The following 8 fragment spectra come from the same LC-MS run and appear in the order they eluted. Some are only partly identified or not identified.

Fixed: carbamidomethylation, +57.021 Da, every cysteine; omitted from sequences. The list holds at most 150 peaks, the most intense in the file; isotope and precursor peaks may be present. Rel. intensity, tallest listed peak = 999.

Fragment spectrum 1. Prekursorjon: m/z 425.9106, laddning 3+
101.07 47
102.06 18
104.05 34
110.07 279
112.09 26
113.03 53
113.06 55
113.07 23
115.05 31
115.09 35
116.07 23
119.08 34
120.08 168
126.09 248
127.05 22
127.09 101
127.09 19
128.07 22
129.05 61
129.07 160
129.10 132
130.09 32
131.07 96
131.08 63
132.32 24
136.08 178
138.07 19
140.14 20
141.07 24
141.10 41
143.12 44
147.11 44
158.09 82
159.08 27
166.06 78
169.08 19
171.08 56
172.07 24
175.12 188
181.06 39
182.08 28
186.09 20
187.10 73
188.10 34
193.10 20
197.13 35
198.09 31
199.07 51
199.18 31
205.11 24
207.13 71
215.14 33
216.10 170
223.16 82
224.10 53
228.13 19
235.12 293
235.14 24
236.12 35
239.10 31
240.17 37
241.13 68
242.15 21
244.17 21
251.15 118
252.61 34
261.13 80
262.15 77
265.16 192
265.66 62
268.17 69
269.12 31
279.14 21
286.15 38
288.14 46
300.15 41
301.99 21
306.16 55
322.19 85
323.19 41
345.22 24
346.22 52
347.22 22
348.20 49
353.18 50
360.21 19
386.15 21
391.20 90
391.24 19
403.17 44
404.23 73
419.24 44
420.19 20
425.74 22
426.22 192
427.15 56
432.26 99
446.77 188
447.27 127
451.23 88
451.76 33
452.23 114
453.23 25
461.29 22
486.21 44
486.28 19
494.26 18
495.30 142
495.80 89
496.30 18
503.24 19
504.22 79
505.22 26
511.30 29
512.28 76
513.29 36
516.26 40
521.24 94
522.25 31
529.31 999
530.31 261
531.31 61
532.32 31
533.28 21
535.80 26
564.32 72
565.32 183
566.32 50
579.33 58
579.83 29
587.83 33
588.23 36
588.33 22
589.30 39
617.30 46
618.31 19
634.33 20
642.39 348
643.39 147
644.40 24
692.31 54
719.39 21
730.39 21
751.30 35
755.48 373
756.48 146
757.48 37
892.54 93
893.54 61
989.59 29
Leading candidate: TNAPHLLPK(ac)SR (almost certain, 99%)
Bonds covered: 10 of 10
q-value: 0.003
Protein: Probable acetyl-CoA acetyltransferase (SCO5399, Q9L2C1)
Location: 125-135
Species: Streptomyces coelicolor
Observed mass: 1274.710 Da
Order not fixed by the main ion series: none
Peak annotations:
  175.12 y1
  262.15 y2
  432.26 y3
  529.31 y4
  265.16 y4++
  642.39 y5
  755.48 y6
  892.54 y7
  446.77 y7++
  989.59 y8
  495.30 y8++
  587.83 y10++
  216.10 b2
  521.24 b5
  634.33 b6
  158.09 y1-NH3
  511.30 y4-H2O
  512.28 y4-NH3
  579.33 y10-NH3++
  198.09 b2-H2O
  199.07 b2-NH3
  269.12 b3-H2O
  503.24 b5-H2O
  504.22 b5-NH3
  252.61 b5-NH3++
  617.30 b6-NH3
  730.39 b7-NH3
  188.10 a2
  186.09 internal NA
  207.13 internal PH-CO
  223.16 internal HL-CO
  235.12 internal PH
  240.17 internal PK(ac)-CO
  251.15 internal HL
  268.17 internal PK(ac)
  306.16 internal APH
  348.20 internal PHL
  419.24 internal APHL
  461.29 internal PHLL
  110.07 H immonium
  112.09 R-NH3 immonium
  126.09 K(ac)-NH3 immonium
  143.12 K(ac) immonium
  127.09 K(ac)-NH3 immonium M+1
  236.12 internal PH M+1
  265.66 y4++ M+1
  447.27 y7++ M+1
  495.80 y8++ M+1
  496.30 y8++ M+2
  505.22 b5-NH3 M+1
  513.29 y4-NH3 M+1
  522.25 b5 M+1
  530.31 y4 M+1
  531.31 y4 M+2
  532.32 y4 M+3
  579.83 y10-NH3++ M+1
  588.33 y10++ M+1
  618.31 b6-NH3 M+1
  643.39 y5 M+1
  644.40 y5 M+2
  756.48 y6 M+1
  757.48 y6 M+2
  893.54 y7 M+1

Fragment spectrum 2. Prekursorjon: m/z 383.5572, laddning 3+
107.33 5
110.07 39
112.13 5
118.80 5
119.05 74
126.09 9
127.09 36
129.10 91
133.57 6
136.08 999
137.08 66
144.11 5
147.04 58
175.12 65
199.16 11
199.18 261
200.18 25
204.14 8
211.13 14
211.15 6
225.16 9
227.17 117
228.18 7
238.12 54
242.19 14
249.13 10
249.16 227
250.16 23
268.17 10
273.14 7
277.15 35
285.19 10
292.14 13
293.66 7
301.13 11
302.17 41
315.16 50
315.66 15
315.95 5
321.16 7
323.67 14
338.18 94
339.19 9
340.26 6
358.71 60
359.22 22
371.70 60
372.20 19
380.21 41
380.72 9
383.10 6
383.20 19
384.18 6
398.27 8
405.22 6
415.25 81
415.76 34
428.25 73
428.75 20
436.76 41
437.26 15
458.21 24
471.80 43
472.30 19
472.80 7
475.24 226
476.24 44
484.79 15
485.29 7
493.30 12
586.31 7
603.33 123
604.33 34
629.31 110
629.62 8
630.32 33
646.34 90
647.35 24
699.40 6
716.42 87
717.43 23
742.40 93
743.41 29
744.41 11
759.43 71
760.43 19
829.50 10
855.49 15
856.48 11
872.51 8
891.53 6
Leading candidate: YLLLK(carb)HYR (highly likely, 85%)
Bonds covered: 7 of 7
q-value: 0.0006
Protein: YCII-related domain-containing protein (SCO4453, Q9KZX3)
Location: 4-11
Species: Streptomyces coelicolor
Observed mass: 1147.650 Da
Order not fixed by the main ion series: none
Peak annotations:
  175.12 y1
  338.18 y2
  475.24 y3
  238.12 y3++
  646.34 y4
  323.67 y4++
  759.43 y5
  380.21 y5++
  872.51 y6
  436.76 y6++
  493.30 y7++
  277.15 b2
  321.16 y2-NH3
  458.21 y3-NH3
  629.31 y4-NH3
  315.16 y4-NH3++
  742.40 y5-NH3
  371.70 y5-NH3++
  855.49 y6-NH3
  428.25 y6-NH3++
  484.79 y7-NH3++
  249.16 a2
  199.18 internal LL-CO
  227.17 internal LL
  273.14 internal HY-CO
  285.19 internal LK(carb)
  301.13 internal HY
  340.26 internal LLL
  398.27 internal LLK(carb)
  110.07 H immonium
  136.08 Y immonium
  137.08 Y immonium M+1
  200.18 internal LL-CO M+1
  228.18 internal LL M+1
  250.16 a2 M+1
  315.66 y4-NH3++ M+1
  339.19 y2 M+1
  372.20 y5-NH3++ M+1
  380.72 y5++ M+1
  428.75 y6-NH3++ M+1
  437.26 y6++ M+1
  476.24 y3 M+1
  485.29 y7-NH3++ M+1
  630.32 y4-NH3 M+1
  647.35 y4 M+1
  760.43 y5 M+1
  856.48 y6-NH3 M+1

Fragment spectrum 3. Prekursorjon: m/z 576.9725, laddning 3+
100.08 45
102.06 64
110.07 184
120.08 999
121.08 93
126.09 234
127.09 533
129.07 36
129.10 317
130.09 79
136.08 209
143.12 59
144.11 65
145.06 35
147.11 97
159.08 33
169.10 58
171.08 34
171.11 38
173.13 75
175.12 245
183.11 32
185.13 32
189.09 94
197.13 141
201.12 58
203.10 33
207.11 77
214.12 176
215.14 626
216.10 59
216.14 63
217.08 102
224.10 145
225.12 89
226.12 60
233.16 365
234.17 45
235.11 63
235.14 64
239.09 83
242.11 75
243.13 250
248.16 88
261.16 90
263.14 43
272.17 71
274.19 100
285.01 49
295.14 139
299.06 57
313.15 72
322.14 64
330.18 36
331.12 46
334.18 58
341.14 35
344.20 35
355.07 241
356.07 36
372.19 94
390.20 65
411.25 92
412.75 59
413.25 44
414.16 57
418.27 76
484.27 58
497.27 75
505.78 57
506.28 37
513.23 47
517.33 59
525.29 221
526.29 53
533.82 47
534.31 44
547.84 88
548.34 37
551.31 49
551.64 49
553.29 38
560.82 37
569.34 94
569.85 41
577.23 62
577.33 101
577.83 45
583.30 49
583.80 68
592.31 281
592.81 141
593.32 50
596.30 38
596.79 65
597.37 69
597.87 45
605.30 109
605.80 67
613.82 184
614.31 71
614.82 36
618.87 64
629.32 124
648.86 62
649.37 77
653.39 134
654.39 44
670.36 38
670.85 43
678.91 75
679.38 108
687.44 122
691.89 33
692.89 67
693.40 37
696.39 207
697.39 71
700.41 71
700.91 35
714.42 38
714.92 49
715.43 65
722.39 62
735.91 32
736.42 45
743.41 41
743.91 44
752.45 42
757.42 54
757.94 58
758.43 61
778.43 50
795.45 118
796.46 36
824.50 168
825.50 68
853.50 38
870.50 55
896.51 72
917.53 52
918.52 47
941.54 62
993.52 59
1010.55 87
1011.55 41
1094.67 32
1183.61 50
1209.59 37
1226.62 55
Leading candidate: ELFISENTVK(carb)NHVR (highly likely, 90%)
Bonds covered: 11 of 13
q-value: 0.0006
Protein: Two-component system response regulator (SCO3008, Q9KYX3)
Location: 212-225
Species: Streptomyces coelicolor
Observed mass: 1727.896 Da
Order not fixed by the main ion series: E1-L2, S5-E6
Peak annotations:
  175.12 y1
  274.19 y2
  411.25 y3
  525.29 y4
  696.39 y5
  795.45 y6
  896.51 y7
  1010.55 y8
  505.78 y8++
  1226.62 y10
  613.82 y10++
  670.36 y11++
  243.13 b2
  390.20 b3
  778.43 y6-NH3
  993.52 y8-NH3
  497.27 y8-NH3++
  1209.59 y10-NH3
  605.30 y10-NH3++
  225.12 b2-H2O
  372.19 b3-H2O
  102.06 a1
  215.14 a2
  331.12 internal SEN
  110.07 H immonium
  120.08 F immonium
  121.08 F immonium M+1
  216.14 a2 M+1
  506.28 y8++ M+1
  526.29 y4 M+1
  605.80 y10-NH3++ M+1
  614.31 y10++ M+1
  614.82 y10++ M+2
  670.85 y11++ M+1
  697.39 y5 M+1
  796.46 y6 M+1

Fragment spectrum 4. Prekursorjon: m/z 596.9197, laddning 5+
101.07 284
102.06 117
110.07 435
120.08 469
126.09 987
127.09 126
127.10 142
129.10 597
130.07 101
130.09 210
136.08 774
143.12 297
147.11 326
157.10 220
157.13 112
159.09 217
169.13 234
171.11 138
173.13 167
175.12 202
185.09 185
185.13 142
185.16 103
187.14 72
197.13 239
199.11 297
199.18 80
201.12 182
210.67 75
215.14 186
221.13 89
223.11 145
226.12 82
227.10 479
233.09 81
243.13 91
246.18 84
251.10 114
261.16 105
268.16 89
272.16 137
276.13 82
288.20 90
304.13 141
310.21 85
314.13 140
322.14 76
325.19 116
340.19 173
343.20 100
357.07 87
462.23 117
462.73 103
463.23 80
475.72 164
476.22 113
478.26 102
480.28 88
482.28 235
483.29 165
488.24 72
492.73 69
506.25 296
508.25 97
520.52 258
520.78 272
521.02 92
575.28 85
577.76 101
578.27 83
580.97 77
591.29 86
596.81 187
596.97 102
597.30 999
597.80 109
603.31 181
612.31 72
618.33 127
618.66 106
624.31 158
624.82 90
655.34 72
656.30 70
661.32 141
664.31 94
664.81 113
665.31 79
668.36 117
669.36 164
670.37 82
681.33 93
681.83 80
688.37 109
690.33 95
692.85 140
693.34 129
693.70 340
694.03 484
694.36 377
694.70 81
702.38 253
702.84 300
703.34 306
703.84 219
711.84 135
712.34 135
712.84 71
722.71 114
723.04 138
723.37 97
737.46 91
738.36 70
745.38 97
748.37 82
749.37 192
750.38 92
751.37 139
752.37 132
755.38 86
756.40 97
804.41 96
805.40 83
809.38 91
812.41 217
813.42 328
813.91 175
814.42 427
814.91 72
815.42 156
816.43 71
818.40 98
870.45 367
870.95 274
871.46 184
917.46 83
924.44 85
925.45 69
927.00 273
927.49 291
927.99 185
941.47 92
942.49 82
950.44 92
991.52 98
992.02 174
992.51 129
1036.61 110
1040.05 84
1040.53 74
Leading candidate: YSALAPVISPEIIELHHDK(ac)HHAAYVK (almost certain, 99%)
Bonds covered: 15 of 25
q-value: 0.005
Observed mass: 2979.562 Da
Order not fixed by the main ion series: Y1-S2, L4-P6, I13-L15, H17-H20, H21-A22, A23-Y24
Peak annotations:
  147.11 y1
  246.18 y2
  480.28 y4
  688.37 y6
  624.31 y10++
  692.85 y11++
  462.23 y11+++
  870.45 y14++
  927.00 y15++
  618.33 y15+++
  991.52 y16++
  1040.05 y17++
  693.70 y17+++
  722.71 y18+++
  251.10 b2
  322.14 b3
  603.31 b6
  702.38 b7
  129.10 y1-H2O
  130.09 y1-NH3
  233.09 b2-H2O
  304.13 b3-H2O
  223.11 a2
  268.16 internal APV
  272.16 internal SAL
  310.21 internal PVI
  314.13 internal SPE
  340.19 internal PEI
  343.20 internal SALA
  102.06 E immonium
  110.07 H immonium
  126.09 K(ac)-NH3 immonium
  136.08 Y immonium
  143.12 K(ac) immonium
  127.10 K(ac)-NH3 immonium M+1
  618.66 y15+++ M+1
  624.82 y10++ M+1
  693.34 y11++ M+1
  694.03 y17+++ M+1
  694.36 y17+++ M+2
  694.70 y17+++ M+3
  723.04 y18+++ M+1
  723.37 y18+++ M+2
  870.95 y14++ M+1
  871.46 y14++ M+2
  927.49 y15++ M+1
  927.99 y15++ M+2
  992.02 y16++ M+1

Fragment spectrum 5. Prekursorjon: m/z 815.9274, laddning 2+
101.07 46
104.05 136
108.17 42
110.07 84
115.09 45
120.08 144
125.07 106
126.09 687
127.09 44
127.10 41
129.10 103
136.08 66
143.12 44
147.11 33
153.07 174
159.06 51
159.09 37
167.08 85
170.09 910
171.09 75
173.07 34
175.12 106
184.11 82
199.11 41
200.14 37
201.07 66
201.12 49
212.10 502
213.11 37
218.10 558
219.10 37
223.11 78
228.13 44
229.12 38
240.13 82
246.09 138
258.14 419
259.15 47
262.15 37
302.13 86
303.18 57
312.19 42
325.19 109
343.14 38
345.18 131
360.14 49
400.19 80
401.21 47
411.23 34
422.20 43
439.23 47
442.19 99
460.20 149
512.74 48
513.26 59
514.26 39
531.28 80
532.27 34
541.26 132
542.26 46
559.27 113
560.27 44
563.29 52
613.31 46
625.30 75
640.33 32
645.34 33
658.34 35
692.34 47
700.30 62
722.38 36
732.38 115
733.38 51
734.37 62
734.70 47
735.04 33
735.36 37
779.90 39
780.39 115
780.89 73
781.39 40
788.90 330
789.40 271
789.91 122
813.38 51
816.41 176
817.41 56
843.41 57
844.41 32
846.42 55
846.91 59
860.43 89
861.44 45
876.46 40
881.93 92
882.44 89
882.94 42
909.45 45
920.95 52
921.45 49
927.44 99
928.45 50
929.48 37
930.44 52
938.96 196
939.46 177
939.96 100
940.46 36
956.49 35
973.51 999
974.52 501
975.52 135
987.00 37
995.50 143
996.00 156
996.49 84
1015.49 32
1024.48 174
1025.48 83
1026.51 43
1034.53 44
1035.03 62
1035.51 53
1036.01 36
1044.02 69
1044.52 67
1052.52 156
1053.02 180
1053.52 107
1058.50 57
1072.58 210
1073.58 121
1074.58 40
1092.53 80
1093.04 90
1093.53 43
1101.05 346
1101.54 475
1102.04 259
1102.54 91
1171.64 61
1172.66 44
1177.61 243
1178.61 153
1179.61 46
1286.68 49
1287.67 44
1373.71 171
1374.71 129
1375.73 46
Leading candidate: SK(ac)SDVVPAIEMAVSR (almost certain, 99%)
Bonds covered: 10 of 14
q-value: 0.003
Protein: Transcriptional regulatory protein PdtaR (SCO2013, Q9S2J0)
Location: 128-142
Species: Streptomyces coelicolor
Observed mass: 1629.840 Da
Order not fixed by the main ion series: S1-K2, A8-I9, M11-V13
Peak annotations:
  175.12 y1
  262.15 y2
  563.29 y5
  692.34 y6
  876.46 y8
  973.51 y9
  1072.58 y10
  1286.68 y12
  1373.71 y13
  258.14 b2
  345.18 b3
  460.20 b4
  559.27 b5
  658.34 b6
  956.49 y9-NH3
  240.13 b2-H2O
  442.19 b4-H2O
  541.26 b5-H2O
  640.33 b6-H2O
  531.28 a5
  302.13 internal SDV
  411.23 internal DVVP
  542.26 internal PAIEM
  104.05 M immonium
  126.09 K(ac)-NH3 immonium
  143.12 K(ac) immonium
  127.10 K(ac)-NH3 immonium M+1
  259.15 b2 M+1
  974.52 y9 M+1
  975.52 y9 M+2
  1073.58 y10 M+1
  1074.58 y10 M+2
  1374.71 y13 M+1

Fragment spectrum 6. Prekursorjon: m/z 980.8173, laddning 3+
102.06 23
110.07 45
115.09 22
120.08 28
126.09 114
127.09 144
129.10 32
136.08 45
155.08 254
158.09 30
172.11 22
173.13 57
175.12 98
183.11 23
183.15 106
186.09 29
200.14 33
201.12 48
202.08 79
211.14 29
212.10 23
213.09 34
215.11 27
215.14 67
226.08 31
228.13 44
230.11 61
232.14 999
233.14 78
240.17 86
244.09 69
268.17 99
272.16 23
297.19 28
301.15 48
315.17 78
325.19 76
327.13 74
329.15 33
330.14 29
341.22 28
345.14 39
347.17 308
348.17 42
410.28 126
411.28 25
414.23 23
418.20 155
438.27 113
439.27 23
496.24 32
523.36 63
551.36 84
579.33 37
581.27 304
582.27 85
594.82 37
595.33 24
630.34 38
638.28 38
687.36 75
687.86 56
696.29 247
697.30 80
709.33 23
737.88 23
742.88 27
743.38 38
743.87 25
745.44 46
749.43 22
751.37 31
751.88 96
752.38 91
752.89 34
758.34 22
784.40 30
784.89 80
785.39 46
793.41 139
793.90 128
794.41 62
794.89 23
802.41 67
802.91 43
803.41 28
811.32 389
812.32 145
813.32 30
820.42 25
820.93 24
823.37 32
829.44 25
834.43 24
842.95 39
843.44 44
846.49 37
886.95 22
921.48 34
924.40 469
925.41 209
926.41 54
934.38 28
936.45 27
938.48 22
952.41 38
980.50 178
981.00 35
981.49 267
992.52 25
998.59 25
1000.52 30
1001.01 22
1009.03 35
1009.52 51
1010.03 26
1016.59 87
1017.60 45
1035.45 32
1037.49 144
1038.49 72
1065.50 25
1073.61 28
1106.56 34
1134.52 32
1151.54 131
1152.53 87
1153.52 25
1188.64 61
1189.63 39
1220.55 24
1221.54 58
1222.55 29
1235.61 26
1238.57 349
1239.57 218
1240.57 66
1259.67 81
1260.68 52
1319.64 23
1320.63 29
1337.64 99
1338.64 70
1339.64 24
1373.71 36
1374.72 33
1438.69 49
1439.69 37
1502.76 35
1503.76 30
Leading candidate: GPIGLIGHTK(ac)GDANETVSNLLDDYAN(deam)GR (highly likely, 90%)
Bonds covered: 25 of 27
Protein: ferredoxin--NADP(+) reductase (SCO0681, Q9RK35)
Location: 365-392
Species: Streptomyces coelicolor
Observed mass: 2939.430 Da
Order not fixed by the main ion series: G1-P2, G7-H8
Peak annotations:
  175.12 y1
  232.14 y2
  347.17 y3
  418.20 y4
  581.27 y5
  696.29 y6
  811.32 y7
  924.40 y8
  1037.49 y9
  1151.54 y10
  1238.57 y11
  1337.64 y12
  1438.69 y13
  155.08 b2
  268.17 b3
  325.19 b4
  438.27 b5
  551.36 b6
  745.44 b8
  846.49 b9
  1016.59 b10
  1073.61 b11
  1188.64 b12
  594.82 b12++
  1259.67 b13
  630.34 b13++
  1373.71 b14
  687.36 b14++
  1502.76 b15
  751.88 b15++
  802.41 b16++
  1009.03 b20++
  158.09 y1-NH3
  215.11 y2-NH3
  330.14 y3-NH3
  1134.52 y10-NH3
  1220.55 y11-H2O
  1221.54 y11-NH3
  1319.64 y12-H2O
  998.59 b10-H2O
  742.88 b15-H2O++
  743.38 b15-NH3++
  793.41 b16-H2O++
  842.95 b17-H2O++
  843.44 b17-NH3++
  1000.52 b20-NH3++
  127.09 a2
  240.17 a3
  297.19 a4
  410.28 a5
  523.36 a6
  173.13 internal TV-CO
  183.11 internal TV-H2O
  183.15 internal PI-CO
  186.09 internal AN
  200.14 internal K(ac)G-CO
  201.12 internal TV
  202.08 internal SN
  211.14 internal PI
  226.08 internal NE-H2O
  228.13 internal K(ac)G
  244.09 internal NE
  272.16 internal TK(ac)
  315.17 internal SNL
  327.13 internal NET-H2O
  341.22 internal NLL
  345.14 internal NET
  414.23 internal VSNL
  102.06 E immonium
  110.07 H immonium
  126.09 K(ac)-NH3 immonium
  136.08 Y immonium
  233.14 y2 M+1
  348.17 y3 M+1
  411.28 a5 M+1
  439.27 b5 M+1
  582.27 y5 M+1
  595.33 b12++ M+1
  687.86 b14++ M+1
  697.30 y6 M+1
  743.87 b15-NH3++ M+1
  752.38 b15++ M+1
  752.89 b15++ M+2
  802.91 b16++ M+1
  803.41 b16++ M+2
  812.32 y7 M+1
  813.32 y7 M+2
  925.41 y8 M+1
  926.41 y8 M+2
  1001.01 b20-NH3++ M+1
  1017.60 b10 M+1
  1038.49 y9 M+1
  1152.53 y10 M+1
  1222.55 y11-NH3 M+1
  1239.57 y11 M+1
  1240.57 y11 M+2
  1260.68 b13 M+1
  1320.63 y12-H2O M+1
  1338.64 y12 M+1
  1339.64 y12 M+2
  1374.72 b14 M+1
  1439.69 y13 M+1
  1503.76 b15 M+1

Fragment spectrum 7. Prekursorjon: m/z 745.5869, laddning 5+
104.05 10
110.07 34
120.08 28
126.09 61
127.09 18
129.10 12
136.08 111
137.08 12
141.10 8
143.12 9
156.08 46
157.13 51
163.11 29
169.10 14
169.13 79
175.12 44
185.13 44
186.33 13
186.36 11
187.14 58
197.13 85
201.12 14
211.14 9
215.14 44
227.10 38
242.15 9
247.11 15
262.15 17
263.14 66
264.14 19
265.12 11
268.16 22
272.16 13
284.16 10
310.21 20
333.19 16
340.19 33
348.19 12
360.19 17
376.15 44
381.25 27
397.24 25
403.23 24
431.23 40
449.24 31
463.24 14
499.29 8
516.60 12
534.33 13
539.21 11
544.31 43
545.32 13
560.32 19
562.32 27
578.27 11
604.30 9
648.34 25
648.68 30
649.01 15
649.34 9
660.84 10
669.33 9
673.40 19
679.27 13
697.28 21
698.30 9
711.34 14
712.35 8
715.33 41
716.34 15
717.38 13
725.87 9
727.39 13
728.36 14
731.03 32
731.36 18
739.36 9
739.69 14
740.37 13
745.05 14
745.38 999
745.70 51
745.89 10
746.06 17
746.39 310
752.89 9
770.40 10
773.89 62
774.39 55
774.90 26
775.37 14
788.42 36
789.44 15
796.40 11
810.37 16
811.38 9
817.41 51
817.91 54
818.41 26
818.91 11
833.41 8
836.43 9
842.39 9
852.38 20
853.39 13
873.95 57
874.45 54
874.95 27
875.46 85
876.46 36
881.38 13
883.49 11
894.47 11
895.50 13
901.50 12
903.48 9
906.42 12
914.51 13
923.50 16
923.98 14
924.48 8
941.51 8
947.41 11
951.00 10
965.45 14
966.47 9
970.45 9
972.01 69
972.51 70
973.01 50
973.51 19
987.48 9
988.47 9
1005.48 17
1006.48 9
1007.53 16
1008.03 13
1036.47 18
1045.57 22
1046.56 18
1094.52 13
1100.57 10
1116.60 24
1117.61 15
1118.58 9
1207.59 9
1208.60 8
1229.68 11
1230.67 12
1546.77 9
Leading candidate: ALYTLPELPYDYSALAPVISPEIIELHHDK(ac)HH (almost certain, 99%)
Bonds covered: 20 of 31
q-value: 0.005
Protein: Superoxide dismutase (sodF2, Q7AKR0)
Location: 2-33
Species: Streptomyces coelicolor
Observed mass: 3722.898 Da
Order not fixed by the main ion series: A1-L2, P6-E7, P9-L15, P21-E22, E25-L26, K30-H31
Peak annotations:
  156.08 y1
  463.24 y3
  578.27 y4
  715.33 y5
  852.38 y6
  1094.52 y8
  1207.59 y9
  604.30 y9++
  660.84 y10++
  1546.77 y12
  773.89 y12++
  817.41 y13++
  873.95 y14++
  923.50 y15++
  972.01 y16++
  648.34 y16+++
  1007.53 y17++
  185.13 b2
  348.19 b3
  449.24 b4
  562.32 b5
  788.42 b7
  901.50 b8
  698.30 y5-NH3
  431.23 b4-H2O
  544.31 b5-H2O
  770.40 b7-H2O
  883.49 b8-H2O
  157.13 a2
  534.33 a5
  268.16 internal APV
  272.16 internal SAL
  310.21 internal PVI
  340.19 internal LPE
  376.15 internal PYD
  381.25 internal LAPV
  397.24 internal PVIS
  539.21 internal PYDY
  697.28 internal PYDYSA
  110.07 H immonium
  126.09 K(ac)-NH3 immonium
  136.08 Y immonium
  143.12 K(ac) immonium
  137.08 Y immonium M+1
  648.68 y16+++ M+1
  649.01 y16+++ M+2
  716.34 y5 M+1
  774.39 y12++ M+1
  774.90 y12++ M+2
  817.91 y13++ M+1
  818.41 y13++ M+2
  818.91 y13++ M+3
  874.45 y14++ M+1
  874.95 y14++ M+2
  972.51 y16++ M+1
  973.01 y16++ M+2
  973.51 y16++ M+3
  1008.03 y17++ M+1
  1208.60 y9 M+1

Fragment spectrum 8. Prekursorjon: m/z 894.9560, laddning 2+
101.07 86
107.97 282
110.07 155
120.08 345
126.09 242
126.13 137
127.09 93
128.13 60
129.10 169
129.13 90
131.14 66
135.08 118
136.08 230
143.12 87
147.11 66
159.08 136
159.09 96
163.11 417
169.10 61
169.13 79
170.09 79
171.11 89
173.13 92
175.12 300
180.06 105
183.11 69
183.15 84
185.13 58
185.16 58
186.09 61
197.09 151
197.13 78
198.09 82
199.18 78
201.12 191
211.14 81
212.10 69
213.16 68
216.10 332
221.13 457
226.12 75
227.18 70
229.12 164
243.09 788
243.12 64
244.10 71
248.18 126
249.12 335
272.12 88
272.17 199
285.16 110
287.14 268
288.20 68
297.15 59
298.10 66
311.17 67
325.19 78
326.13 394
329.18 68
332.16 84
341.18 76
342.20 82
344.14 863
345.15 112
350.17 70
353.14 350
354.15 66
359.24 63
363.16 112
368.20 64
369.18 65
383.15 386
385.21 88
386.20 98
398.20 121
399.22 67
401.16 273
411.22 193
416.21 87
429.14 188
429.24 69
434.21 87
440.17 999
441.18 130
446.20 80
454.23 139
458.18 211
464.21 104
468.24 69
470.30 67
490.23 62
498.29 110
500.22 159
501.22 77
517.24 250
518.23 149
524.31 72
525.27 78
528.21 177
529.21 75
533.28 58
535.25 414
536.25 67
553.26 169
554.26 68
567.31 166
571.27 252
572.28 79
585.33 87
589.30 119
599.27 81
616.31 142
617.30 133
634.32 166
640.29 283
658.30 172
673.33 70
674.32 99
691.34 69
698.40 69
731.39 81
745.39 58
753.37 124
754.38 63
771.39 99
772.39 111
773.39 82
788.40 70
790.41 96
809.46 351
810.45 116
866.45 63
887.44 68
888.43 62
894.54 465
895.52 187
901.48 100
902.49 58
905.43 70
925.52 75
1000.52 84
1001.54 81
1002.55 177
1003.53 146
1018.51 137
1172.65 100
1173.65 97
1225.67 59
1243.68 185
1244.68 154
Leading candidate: Q(deam)ADMVAK(ac)TLENWAIR (less likely, 20%) or QADMVAK(ac)TLENWAIR isolated at M+1 (less likely, 10%)
Observed mass: 1787.897 Da
Peak annotations (first sequence):
  175.12 y1
  288.20 y2
  359.24 y3
  788.40 y6
  901.48 y7
  1002.55 y8
  1172.65 y9
  1243.68 y10
  771.39 y6-NH3
  1225.67 y10-H2O
  298.10 b3-H2O
  429.14 b4-H2O
  528.21 b5-H2O
  126.09 K(ac)-NH3 immonium
  143.12 K(ac) immonium
  159.09 W immonium
  529.21 b5-H2O M+1
  902.49 y7 M+1
  1173.65 y9 M+1
  1244.68 y10 M+1

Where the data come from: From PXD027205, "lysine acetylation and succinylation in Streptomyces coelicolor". The sample is from Streptomyces coelicolor. Mycelium from TSB with 50 mM glucose was lysed in urea buffer with deacetylase inhibitors, TCA-precipitated and trypsin-digested. Acetyl- or succinyl-lysine peptides were enriched with antibody beads and run by nanoLC-MS/MS, data-dependent top 20, on a Q Exactive Orbitrap. Sample conditions: strain: M145; material: mycelium cells; medium: TSB with 50 mM glucose; time: log phase, 2 days. The proteins underwent trypsin digestion. Spectra were acquired by HCD fragmentation; the instrument was Q Exactive HF-X.